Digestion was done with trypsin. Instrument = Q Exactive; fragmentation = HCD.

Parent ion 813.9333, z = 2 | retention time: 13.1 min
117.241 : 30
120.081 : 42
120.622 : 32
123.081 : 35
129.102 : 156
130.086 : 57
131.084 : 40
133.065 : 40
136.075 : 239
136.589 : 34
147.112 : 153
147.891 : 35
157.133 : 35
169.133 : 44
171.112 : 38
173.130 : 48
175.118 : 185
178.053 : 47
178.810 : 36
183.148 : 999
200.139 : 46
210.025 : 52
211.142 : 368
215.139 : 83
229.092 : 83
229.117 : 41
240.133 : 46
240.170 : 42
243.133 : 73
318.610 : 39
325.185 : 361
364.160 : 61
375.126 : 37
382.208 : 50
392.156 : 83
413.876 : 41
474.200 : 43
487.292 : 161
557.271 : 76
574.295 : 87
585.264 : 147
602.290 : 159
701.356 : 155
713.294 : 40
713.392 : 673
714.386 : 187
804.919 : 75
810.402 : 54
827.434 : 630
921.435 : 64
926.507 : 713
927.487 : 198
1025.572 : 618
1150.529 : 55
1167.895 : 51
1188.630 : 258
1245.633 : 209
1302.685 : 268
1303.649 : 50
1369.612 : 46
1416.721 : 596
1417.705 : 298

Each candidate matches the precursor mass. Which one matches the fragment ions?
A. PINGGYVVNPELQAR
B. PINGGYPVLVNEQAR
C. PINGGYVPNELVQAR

A fits best.

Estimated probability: 99%
Ion assignments:
136.075	imm(Y)
175.118	y1
183.148	a2
211.142	b2
215.139	int(EL-28)
229.092	int(NGG)
243.133	int(EL)
325.185	b3
382.208	b4
392.156	int(NGGY)
487.292	y4
574.295	a6
585.264	b6-17
602.290	b6
701.356	b7
713.392	y6
804.919	precursor-18^2
810.402	y7-17
827.434	y7
926.507	y8
1025.572	y9
1188.630	y10
1302.685	y12
1416.721	y13